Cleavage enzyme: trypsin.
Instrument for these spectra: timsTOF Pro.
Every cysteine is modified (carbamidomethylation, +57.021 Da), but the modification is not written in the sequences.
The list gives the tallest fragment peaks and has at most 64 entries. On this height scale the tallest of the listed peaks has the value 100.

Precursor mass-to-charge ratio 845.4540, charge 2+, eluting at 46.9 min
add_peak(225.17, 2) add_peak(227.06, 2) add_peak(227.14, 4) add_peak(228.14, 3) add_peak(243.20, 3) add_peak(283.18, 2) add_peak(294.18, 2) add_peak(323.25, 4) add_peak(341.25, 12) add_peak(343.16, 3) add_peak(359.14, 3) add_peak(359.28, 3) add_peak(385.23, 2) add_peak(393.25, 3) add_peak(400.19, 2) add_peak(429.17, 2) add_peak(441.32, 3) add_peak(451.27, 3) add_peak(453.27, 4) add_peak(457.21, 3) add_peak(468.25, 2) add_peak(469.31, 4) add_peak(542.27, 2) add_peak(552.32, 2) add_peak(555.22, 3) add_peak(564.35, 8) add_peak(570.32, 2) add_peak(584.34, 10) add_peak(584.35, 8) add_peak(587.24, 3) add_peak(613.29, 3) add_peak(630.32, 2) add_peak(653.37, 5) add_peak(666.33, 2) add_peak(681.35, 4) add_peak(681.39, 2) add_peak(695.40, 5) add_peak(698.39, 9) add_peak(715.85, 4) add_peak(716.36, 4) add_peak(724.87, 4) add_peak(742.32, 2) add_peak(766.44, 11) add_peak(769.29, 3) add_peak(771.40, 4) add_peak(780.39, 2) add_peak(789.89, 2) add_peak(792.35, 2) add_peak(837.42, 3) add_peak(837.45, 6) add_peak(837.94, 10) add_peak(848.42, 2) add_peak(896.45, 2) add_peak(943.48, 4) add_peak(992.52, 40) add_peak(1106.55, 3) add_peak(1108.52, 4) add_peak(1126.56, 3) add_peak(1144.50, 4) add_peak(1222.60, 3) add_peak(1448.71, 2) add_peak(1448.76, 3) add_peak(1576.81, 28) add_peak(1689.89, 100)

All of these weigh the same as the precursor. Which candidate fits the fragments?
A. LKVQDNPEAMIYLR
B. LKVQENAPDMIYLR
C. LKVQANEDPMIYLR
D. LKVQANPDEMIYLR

Option A, LKVQDNPEAMIYLR.

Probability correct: 0.99
Matched peaks: 451.27 = y3 | 564.35 = y4 | 695.40 = y5 | 766.44 = y6 | 992.52 = y8 | 1106.55 = y9 | 1448.71 = y12 | 724.87 = y12²⁺ | 1576.81 = y13 | 341.25 = b3 | 469.31 = b4 | 584.34 = b5 | 698.39 = b6 | 1126.56 = b10 | 666.33 = y11-H2O²⁺ | 715.85 = y12-H2O²⁺ | 716.36 = y12-NH3²⁺ | 780.39 = y13-NH3²⁺ | 323.25 = b3-H2O | 681.35 = b6-NH3 | 1222.60 = b11-NH3 | 441.32 = a4 | 228.14 = int. VQ | 457.21 = int. VQDN | 542.27 = int. PEAMI